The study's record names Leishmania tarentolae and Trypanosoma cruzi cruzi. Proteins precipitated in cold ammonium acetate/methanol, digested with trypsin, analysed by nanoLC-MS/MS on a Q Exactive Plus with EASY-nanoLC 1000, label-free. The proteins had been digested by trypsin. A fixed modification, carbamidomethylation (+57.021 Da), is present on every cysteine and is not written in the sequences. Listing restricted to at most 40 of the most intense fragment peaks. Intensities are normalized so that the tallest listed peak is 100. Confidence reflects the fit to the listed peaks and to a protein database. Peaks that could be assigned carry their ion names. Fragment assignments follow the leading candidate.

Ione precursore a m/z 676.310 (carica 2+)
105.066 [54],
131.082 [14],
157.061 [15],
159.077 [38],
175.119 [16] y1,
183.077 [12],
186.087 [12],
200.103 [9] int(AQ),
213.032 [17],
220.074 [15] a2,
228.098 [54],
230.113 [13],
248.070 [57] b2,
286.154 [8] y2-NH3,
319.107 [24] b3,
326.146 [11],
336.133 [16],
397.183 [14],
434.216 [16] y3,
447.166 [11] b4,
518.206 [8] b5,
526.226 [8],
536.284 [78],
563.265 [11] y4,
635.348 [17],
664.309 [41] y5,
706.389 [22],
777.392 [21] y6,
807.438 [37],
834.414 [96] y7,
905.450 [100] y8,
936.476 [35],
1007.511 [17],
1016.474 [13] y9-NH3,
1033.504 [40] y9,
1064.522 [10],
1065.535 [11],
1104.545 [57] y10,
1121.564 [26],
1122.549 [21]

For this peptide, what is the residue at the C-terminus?
Arginine (R).

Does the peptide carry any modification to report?
No, there is none to report.

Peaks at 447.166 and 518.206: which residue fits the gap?
The peaks are 71.040 apart, matching alanine (A) with residue mass 71.037.

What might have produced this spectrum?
{"SCAQAGLTEMQR": "99%"}

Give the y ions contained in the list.
y1, y3, y4, y5, y6, y7, y8, y9 and y10.

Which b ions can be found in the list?
b2, b3, b4 and b5.